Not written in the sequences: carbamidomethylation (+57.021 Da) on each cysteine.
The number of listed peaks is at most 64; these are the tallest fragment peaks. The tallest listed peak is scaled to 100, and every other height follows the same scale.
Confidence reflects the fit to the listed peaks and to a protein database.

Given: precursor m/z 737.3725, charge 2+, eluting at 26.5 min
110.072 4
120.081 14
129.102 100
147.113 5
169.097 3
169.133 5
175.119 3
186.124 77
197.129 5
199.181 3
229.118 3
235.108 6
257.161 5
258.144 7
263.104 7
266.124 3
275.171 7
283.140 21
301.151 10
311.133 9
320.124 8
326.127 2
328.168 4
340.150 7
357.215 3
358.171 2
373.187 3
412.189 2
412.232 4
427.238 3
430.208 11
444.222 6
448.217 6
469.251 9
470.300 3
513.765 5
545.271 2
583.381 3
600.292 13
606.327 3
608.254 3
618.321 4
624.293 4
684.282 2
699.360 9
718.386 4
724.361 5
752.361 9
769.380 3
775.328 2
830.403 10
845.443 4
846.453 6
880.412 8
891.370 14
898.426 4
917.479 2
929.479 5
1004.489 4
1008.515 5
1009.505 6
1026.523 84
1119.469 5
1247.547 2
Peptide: FDGKPVMVMGHQK [very high, 99%]
Modified residues: none
Calculated mass: 1472.7268 Da
Precursor error: +2.5 ppm
Bonds covered: 11 of 12
Protein's organism: Myxococcus xanthus
Neutral mass: 1472.730 Da
Peak identities:
110.072 4 Imm-H
120.081 14 Imm-F
129.102 100 y1-H2O
147.113 5 y1
169.097 3 ?
169.133 5 ?
175.119 3 ?
186.124 77 ?
197.129 5 ?
199.181 3 ?
229.118 3 ?
235.108 6 a2
257.161 5 y2-H2O
258.144 7 y2-NH3
263.104 7 b2
266.124 3 ?
275.171 7 y2
283.140 21 ?
301.151 10 int. DGK
311.133 9 ?
320.124 8 b3
326.127 2 int. MGH
328.168 4 int. PVM
340.150 7 ?
357.215 3 ?
358.171 2 ?
373.187 3 ?
412.189 2 ?
412.232 4 y3
427.238 3 int. PVMV
430.208 11 b4-H2O
444.222 6 ?
448.217 6 b4
469.251 9 y4
470.300 3 ?
513.765 5 y9^2+
545.271 2 b5
583.381 3 ?
600.292 13 y5
606.327 3 y11^2+
608.254 3 ?
618.321 4 ?
624.293 4 ?
684.282 2 ?
699.360 9 y6
718.386 4 ?
724.361 5 ?
752.361 9 ?
769.380 3 ?
775.328 2 ?
830.403 10 y7
845.443 4 ?
846.453 6 ?
880.412 8 ?
891.370 14 ?
898.426 4 ?
917.479 2 ?
929.479 5 y8
1004.489 4 ?
1008.515 5 ?
1009.505 6 y9-NH3
1026.523 84 y9
1119.469 5 ?
1247.547 2 ?

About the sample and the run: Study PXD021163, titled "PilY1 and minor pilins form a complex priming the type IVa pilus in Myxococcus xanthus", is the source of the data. Species: Myxococcus xanthus DK 1622. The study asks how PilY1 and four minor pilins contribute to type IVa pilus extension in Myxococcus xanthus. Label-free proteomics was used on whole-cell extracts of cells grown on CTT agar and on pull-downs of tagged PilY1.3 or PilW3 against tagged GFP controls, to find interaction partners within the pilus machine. Experimental condition: strain: DK1622 derivative. Cleavage enzyme: trypsin. The data come from Q Exactive.